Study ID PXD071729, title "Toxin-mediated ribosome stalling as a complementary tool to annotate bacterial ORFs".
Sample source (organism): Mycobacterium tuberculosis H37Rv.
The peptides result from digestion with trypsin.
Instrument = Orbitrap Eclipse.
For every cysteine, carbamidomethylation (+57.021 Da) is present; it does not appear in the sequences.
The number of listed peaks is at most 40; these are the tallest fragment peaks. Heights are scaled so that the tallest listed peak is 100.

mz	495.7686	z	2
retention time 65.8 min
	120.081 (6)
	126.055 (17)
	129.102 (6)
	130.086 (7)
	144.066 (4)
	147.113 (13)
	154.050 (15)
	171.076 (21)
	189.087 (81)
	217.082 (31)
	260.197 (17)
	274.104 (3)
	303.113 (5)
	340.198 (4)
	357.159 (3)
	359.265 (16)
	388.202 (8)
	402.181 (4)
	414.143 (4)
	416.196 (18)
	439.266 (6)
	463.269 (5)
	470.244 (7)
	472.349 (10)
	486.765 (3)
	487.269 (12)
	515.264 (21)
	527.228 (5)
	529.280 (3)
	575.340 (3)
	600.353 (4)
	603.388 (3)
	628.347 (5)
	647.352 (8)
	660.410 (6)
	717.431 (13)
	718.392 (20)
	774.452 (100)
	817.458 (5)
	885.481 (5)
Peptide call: SEGGGMLVLK
Confidence: 99%
Modifications: none
Molecular formula: C42H75N11O14S
Calculated mass: 989.5216 Da
Mass error: +1.1 ppm
Share of listed intensity explained: 61%
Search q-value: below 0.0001
From protein: Polyketide synthase Pks13 (pks13, I6X8D2)
Organism: Mycobacterium tuberculosis
Neutral mass: 989.523 Da
Order taken from the database: S1-E2
Annotated peaks:
	120.081 (6) [unassigned]
	126.055 (17) [unassigned]
	129.102 (6) [y1-H2O]
	130.086 (7) [y1-NH3]
	144.066 (4) [unassigned]
	147.113 (13) [y1]
	154.050 (15) [unassigned]
	171.076 (21) [unassigned]
	189.087 (81) [a2]
	217.082 (31) [b2]
	260.197 (17) [y2]
	274.104 (3) [b3]
	303.113 (5) [internal-GGGM]
	340.198 (4) [unassigned]
	357.159 (3) [unassigned]
	359.265 (16) [y3]
	388.202 (8) [unassigned]
	402.181 (4) [unassigned]
	414.143 (4) [unassigned]
	416.196 (18) [unassigned]
	439.266 (6) [unassigned]
	463.269 (5) [unassigned]
	470.244 (7) [unassigned]
	472.349 (10) [y4]
	486.765 (3) [parent-H2O^2]
	487.269 (12) [unassigned]
	515.264 (21) [unassigned]
	527.228 (5) [unassigned]
	529.280 (3) [unassigned]
	575.340 (3) [unassigned]
	600.353 (4) [unassigned]
	603.388 (3) [y5]
	628.347 (5) [unassigned]
	647.352 (8) [unassigned]
	660.410 (6) [y6]
	717.431 (13) [y7]
	718.392 (20) [unassigned]
	774.452 (100) [y8]
	817.458 (5) [unassigned]
	885.481 (5) [y9-H2O]